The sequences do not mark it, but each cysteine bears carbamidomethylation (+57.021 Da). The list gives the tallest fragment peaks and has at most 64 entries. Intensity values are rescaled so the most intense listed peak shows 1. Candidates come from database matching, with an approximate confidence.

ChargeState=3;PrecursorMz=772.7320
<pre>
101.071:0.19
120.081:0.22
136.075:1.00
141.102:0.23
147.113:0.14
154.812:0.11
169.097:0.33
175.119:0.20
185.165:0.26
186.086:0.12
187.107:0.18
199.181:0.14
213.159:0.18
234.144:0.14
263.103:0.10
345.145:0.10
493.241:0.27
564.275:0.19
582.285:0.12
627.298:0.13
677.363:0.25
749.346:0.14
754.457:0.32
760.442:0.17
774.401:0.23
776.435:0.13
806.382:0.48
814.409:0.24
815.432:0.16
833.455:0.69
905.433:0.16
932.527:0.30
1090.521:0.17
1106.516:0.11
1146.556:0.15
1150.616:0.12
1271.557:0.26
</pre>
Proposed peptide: SVVYKEEEGSYLVGVLAGMASK
Confidence: highly likely, 90%
Share of listed intensity explained: 57%
Backbone bonds with an ion: 10 of 21
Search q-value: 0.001
Observed mass: 2315.174 Da
Order not shown by the fragments: S1-V2, V3-Y11, G18-A20
Annotated peaks:
mz,ion
136.075,immonium Y
147.113,y1
169.097,b2-H2O
185.165,int LV-CO
187.107,b2
213.159,int LV
234.144,y2
493.241,y5
564.275,y6
627.298,b11-H2O(2+)
677.363,y7
776.435,y8
815.432,y9-H2O
833.455,y9
932.527,y10
1090.521,b10-H2O
1271.557,b11

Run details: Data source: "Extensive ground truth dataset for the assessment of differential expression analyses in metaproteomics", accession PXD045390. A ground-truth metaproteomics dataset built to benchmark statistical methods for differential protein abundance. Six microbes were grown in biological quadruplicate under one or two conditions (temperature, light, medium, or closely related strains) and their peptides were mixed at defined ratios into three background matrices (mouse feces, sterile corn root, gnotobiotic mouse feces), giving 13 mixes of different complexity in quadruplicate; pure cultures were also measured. Enzyme used for proteolysis: trypsin. Measured on Orbitrap Exploris 480 (HCD).